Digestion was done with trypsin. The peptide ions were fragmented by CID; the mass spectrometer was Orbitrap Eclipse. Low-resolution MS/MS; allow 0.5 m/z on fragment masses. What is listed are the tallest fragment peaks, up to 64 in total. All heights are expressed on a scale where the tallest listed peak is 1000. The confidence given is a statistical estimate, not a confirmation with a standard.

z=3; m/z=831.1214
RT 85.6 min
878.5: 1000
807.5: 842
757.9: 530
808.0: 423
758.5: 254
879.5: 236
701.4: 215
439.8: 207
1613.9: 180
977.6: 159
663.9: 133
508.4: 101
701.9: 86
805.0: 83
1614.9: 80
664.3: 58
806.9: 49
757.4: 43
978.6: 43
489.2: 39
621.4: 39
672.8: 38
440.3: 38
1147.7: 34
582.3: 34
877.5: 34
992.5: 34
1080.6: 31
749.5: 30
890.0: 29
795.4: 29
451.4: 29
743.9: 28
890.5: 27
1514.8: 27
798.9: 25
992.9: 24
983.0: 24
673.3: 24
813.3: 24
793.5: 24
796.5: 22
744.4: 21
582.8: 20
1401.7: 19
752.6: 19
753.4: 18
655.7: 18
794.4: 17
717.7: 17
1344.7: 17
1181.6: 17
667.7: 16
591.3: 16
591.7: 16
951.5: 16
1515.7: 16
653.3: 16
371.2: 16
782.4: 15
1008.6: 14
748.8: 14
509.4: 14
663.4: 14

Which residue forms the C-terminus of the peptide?
Lysine [K].

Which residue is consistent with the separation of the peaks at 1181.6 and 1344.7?
Difference 163.1, in line with tyrosine (Y) (residue mass 163.1).

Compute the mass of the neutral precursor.
2490.342 Da, where the mass equals 3 times (m/z − 1.00728).

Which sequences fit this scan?
(tmtpro)-GINYAQETYGIVPC(cam)LGK(tmtpro)
Match probability: 99%

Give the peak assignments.
439.8,y5²⁺
451.4,y1
489.2,y6²⁺
508.4,y2
509.4,y2 iso1
582.3,b8-H2O²⁺
621.4,y3
663.9,b9-H2O²⁺
672.8,b9²⁺
701.4,b10²⁺
757.9,b11²⁺
807.5,b12²⁺
878.5,y5
879.5,y5 iso1
977.6,y6
978.6,y6 iso1
992.5,b15²⁺
1080.6,b7
1147.7,y8
1181.6,b8
1344.7,b9
1401.7,b10
1514.8,b11
1515.7,b11 iso1
1613.9,b12
1614.9,b12 iso1